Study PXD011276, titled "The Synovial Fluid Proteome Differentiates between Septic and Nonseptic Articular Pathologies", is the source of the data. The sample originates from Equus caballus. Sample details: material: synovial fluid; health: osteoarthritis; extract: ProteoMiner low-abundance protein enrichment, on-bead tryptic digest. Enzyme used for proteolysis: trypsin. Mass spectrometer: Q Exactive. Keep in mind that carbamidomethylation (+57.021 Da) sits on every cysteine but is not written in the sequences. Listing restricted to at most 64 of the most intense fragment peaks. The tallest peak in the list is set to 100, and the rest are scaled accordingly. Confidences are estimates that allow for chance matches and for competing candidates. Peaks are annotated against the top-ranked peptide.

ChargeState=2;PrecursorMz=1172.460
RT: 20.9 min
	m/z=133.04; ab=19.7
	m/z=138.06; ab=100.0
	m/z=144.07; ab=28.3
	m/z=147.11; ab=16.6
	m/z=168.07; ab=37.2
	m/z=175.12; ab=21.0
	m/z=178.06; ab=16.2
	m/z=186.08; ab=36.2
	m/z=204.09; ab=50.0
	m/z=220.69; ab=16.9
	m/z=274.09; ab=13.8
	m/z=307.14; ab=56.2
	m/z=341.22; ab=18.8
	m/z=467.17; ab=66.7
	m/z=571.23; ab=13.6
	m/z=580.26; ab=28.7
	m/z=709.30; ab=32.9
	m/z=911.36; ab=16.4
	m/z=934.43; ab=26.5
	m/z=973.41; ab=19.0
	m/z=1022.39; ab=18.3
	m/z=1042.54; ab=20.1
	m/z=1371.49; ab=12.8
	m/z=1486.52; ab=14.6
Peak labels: 147.11 y1 +K | 307.14 y2 +C | 467.17 y3 +C | 580.26 y4 +L | 709.30 y5 +E | 911.36 y7 +SD | 1371.49 y11 | 1486.52 y12 +D | 973.41 b9 | 1022.39 y8-NH3 | 571.23 b5-NH3 | 133.04 C(cam) immonium
Best match: KNACNGVNDCGDQSDELCCK
How sure: highly likely, 90%
Also possible: none found
Modifications: only the fixed ones; Share of listed intensity explained: 45%; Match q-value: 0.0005; Organism: Equus caballus